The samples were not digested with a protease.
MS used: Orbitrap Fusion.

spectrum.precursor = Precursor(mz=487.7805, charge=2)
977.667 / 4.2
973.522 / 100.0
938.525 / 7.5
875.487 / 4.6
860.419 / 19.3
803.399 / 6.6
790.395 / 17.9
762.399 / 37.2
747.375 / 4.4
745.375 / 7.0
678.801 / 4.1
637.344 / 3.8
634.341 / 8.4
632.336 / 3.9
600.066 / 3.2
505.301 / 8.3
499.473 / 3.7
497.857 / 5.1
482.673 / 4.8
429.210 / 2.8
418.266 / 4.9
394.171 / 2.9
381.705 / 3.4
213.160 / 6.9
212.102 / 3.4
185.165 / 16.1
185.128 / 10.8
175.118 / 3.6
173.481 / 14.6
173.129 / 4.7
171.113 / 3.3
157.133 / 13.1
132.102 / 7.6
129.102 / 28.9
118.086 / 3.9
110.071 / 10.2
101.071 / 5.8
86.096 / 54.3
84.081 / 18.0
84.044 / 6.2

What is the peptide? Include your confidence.
VIQESGTKL
Probability correct: 0.99

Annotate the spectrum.
imm E-H2O = 84.044, imm K-NH3 = 84.081, imm L/I = 86.096, imm Q = 101.071, y1 = 132.102, a2 = 185.165, b2 = 213.160, y7²⁺ = 381.705, y4 = 418.266, y5 = 505.301, y6 = 634.341, y7-NH3 = 745.375, y7 = 762.399, y8 = 875.487

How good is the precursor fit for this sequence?
+2.1 ppm, based on a calculated m/z of 487.7795.

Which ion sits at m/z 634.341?
The annotation at m/z 634.341 is y6, which stands for the last 6 residues (ESGTKL), charge 1+.

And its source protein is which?
Ubiquitin carboxyl-terminal hydrolase 13 (USP13, Q92995), residues 319 to 327.

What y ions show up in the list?
y1, y4, y5, y6, y7 and y8.